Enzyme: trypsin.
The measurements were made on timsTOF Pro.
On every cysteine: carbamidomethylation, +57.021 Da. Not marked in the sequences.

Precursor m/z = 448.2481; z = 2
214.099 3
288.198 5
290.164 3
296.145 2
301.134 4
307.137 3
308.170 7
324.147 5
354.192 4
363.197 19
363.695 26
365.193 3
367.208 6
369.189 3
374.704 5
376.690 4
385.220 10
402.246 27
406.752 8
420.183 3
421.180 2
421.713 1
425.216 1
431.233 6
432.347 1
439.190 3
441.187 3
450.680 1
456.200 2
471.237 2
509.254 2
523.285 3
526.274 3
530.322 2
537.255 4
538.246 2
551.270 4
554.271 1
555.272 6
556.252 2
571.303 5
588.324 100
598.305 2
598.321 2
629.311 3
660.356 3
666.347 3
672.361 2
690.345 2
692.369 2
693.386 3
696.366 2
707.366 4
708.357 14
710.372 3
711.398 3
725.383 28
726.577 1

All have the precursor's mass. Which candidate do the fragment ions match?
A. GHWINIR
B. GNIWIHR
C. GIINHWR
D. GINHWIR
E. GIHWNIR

E. Tally of matched b and y ions: 2 for A, 1 for B, 2 for C, 3 for D and 6 for E.

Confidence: 99%
Ion assignments:
y4 588.324
y5 725.383
y3 402.246
y5++ 363.197
y5-NH3 708.357
y3-NH3 385.220
b3 308.170
y2 288.198
y4-NH3 571.303
internal-HW 324.147
internal-IHWN 551.270
b3-H2O 290.164